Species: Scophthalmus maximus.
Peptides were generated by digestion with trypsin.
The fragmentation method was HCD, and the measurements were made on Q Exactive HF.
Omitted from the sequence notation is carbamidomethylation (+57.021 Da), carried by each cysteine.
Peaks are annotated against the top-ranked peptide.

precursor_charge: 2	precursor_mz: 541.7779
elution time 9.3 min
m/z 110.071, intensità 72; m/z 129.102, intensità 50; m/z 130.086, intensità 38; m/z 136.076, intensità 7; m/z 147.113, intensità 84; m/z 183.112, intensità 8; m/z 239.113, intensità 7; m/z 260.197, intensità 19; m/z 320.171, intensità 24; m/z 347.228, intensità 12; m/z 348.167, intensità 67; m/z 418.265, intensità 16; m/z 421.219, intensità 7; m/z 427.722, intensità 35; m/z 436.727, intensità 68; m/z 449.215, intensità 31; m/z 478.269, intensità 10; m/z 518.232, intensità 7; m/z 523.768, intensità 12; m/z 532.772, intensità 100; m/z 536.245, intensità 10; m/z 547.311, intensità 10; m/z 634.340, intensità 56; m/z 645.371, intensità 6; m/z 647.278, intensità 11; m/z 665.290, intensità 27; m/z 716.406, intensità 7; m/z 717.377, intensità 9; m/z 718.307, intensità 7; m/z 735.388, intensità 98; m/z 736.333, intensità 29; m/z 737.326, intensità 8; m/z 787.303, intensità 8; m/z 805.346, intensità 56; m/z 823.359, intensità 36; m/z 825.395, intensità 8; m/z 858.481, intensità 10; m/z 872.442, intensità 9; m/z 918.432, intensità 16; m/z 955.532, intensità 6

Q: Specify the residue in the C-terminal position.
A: Lysine (K).

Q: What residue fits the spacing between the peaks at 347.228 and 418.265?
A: Difference 71.037, in line with alanine (A) (residue mass 71.037).

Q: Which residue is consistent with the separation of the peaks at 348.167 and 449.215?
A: The gap amounts to 101.048; the matching residue is threonine (T) at residue mass 101.048.

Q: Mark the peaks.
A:
y1 +K	147.113
y2 +L	260.197
y3 +S	347.228
y4 +A	418.265
y5 +E	547.311
y6 +S	634.340
y7 +T	735.388
y8 +H	872.442
y8++	436.727
b3 +(pyro)-QVH	348.167
b4 +T	449.215
b5 +S	536.245
b6 +E	665.290
b7 +A	736.333
b8 +S	823.359
y1-H2O	129.102
y1-NH3	130.086
y7-H2O	717.377
y8-H2O++	427.722
b5-H2O	518.232
b6-H2O	647.278
b8-H2O	805.346
b9-H2O	918.432
a2	183.112
a3	320.171
a4	421.219
p-H2O++	532.772
HT internal	239.113
H immonium	110.071

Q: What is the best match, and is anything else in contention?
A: (pyro)-QVHTSEASLK
Match confidence: confident, 99%

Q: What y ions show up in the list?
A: y1, y2, y3, y4, y5, y6, y7 and y8.

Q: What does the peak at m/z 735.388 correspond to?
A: Ion y7 is the peak at m/z 735.388: the last 7 residues (TSEASLK), charge 1+.

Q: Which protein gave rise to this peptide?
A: Beta-hexosaminidase (HEXB, A0A8D3BK28), residues 53 to 62 (not unique: other genes encoding it, 2).